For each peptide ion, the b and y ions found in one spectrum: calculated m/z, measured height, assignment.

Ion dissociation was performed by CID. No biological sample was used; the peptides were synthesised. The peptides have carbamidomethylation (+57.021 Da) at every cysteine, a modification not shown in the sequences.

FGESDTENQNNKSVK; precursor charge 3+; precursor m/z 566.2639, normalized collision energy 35
* 205.097 -> 0.17 [b2];
* 231.158 -> 0.02 [y4(2+)];
* 246.181 -> 0.03 [y2];
* 288.179 -> 0.01 [y5(2+)];
* 333.213 -> 0.14 [y3];
* 334.140 -> 0.12 [b3];
* 345.201 -> 0.03 [y6(2+)];
* 421.172 -> 0.04 [b4];
* 461.308 -> 0.04 [y4];
* 466.251 -> 0.10 [y8(2+)];
* 530.773 -> 0.10 [y9(2+)];
* 536.199 -> 0.21 [b5];
* 575.351 -> 0.09 [y5];
* 581.297 -> 0.23 [y10(2+)];
* 637.246 -> 0.05 [b6];
* 638.810 -> 0.26 [y11(2+)];
* 682.789 -> 0.64 [b12(2+)];
* 689.394 -> 0.11 [y6];
* 726.305 -> 0.14 [b13(2+)];
* 746.847 -> 0.69 [y13(2+)];
* 766.289 -> 0.33 [b7];
* 775.840 -> 1.00 [b14(2+)];
* 931.496 -> 0.07 [y8]

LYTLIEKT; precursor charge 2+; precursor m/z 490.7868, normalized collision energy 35
* 248.160 -> 0.08 [y2];
* 277.155 -> 0.39 [b2];
* 377.203 -> 0.16 [y3];
* 378.202 -> 0.17 [b3];
* 431.258 -> 0.20 [b7(2+)];
* 434.245 -> 0.11 [y7(2+)];
* 603.371 -> 0.15 [y5];
* 604.370 -> 0.17 [b5];
* 704.419 -> 1.00 [y6];
* 733.413 -> 0.22 [b6];
* 861.508 -> 0.26 [b7];
* 867.482 -> 0.05 [y7]

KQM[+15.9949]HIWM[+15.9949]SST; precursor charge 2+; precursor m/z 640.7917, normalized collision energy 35
* 294.130 -> 0.02 [y3];
* 404.196 -> 0.07 [b3];
* 420.713 -> 0.15 [b6(2+)];
* 441.165 -> 0.17 [y4];
* 494.231 -> 0.85 [b7(2+)];
* 512.715 -> 0.02 [y8(2+)];
* 537.747 -> 0.76 [b8(2+)];
* 541.255 -> 0.32 [b4];
* 576.744 -> 0.17 [y9(2+)];
* 581.263 -> 0.95 [b9(2+)];
* 627.244 -> 0.49 [y5];
* 654.339 -> 1.00 [b5];
* 740.328 -> 0.07 [y6];
* 840.419 -> 0.61 [b6];
* 877.387 -> 0.17 [y7];
* 987.454 -> 0.24 [b7];
* 1024.423 -> 0.10 [y8];
* 1074.486 -> 0.05 [b8];
* 1152.481 -> 0.10 [y9]

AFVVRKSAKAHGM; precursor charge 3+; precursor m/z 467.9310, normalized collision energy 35
* 207.080 -> 0.03 [y2];
* 219.113 -> 0.13 [b2];
* 318.181 -> 0.02 [b3];
* 344.139 -> 0.02 [y3];
* 351.227 -> 0.08 [b6(2+)];
* 394.742 -> 0.03 [b7(2+)];
* 415.176 -> 0.03 [y4];
* 417.250 -> 0.01 [b4];
* 430.261 -> 0.01 [b8(2+)];
* 493.272 -> 0.04 [y9(2+)];
* 494.309 -> 0.03 [b9(2+)];
* 542.806 -> 0.27 [y10(2+)];
* 543.271 -> 0.26 [y5];
* 592.340 -> 1.00 [y11(2+)];
* 598.357 -> 0.18 [b11(2+)];
* 614.308 -> 0.05 [y6];
* 626.867 -> 0.06 [b12(2+)];
* 665.874 -> 0.17 [y12(2+)];
* 701.340 -> 0.10 [y7]

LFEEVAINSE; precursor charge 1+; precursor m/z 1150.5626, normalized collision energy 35
* 390.202 -> 0.02 [b3];
* 462.219 -> 0.01 [y4];
* 519.245 -> 0.04 [b4];
* 533.257 -> 0.06 [y5];
* 618.313 -> 0.12 [b5];
* 632.325 -> 0.05 [y6];
* 689.350 -> 0.61 [b6];
* 761.368 -> 0.03 [y7];
* 802.435 -> 1.00 [b7];
* 890.410 -> 0.10 [y8];
* 916.477 -> 0.29 [b8];
* 1003.509 -> 0.42 [b9]